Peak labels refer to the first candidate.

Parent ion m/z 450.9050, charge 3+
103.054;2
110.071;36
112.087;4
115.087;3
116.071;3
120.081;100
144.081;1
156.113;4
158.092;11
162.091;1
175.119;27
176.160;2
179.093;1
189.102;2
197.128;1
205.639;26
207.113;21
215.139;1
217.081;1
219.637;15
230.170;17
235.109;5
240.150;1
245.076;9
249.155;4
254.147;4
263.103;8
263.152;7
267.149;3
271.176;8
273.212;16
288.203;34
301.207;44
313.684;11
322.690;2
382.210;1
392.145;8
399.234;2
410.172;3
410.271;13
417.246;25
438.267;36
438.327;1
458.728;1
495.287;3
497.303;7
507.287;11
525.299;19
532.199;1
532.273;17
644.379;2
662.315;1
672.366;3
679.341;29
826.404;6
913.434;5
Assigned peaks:
y1 175.119
y2 288.203
y3 417.246
y4 532.273
y5 679.341
y6 826.404
y7 913.434
b1 301.207
b2 438.267
b2++ 219.637
b3 525.299
b3++ 263.152
b4 672.366
y1-NH3 158.092
y2-NH3 271.176
y3-H2O 399.234
y5-NH3 662.315
b3-H2O 507.287
b3-H2O++ 254.147
b6-H2O++ 458.728
a1 273.212
a2 410.271
a3 497.303
internal SF-CO 207.113
internal DE-CO 217.081
internal SF 235.109
internal DE 245.076
internal FD 263.103
internal FDE 392.145
internal FFD 410.172
immonium H 110.071
immonium R-NH3 112.087
immonium F 120.081
whole tag 230.170
Leading candidate: [TMT6plex]-AHSFFDELR (very high, 99%)
Elemental formula: C59[13C]4H92N15[15N]O17 | Precursor error: +0.1 ppm | Cleavage: one end was not made by the enzyme | Residues the ladder does not order: none

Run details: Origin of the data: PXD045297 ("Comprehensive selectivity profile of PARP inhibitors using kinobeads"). The biological material was derived from Homo sapiens. Sample conditions: material: lysate mix of HEK293, K-562, HepG2 cells and placenta; method: kinobeads pull-down, TMT labelled. Digestion enzyme: trypsin.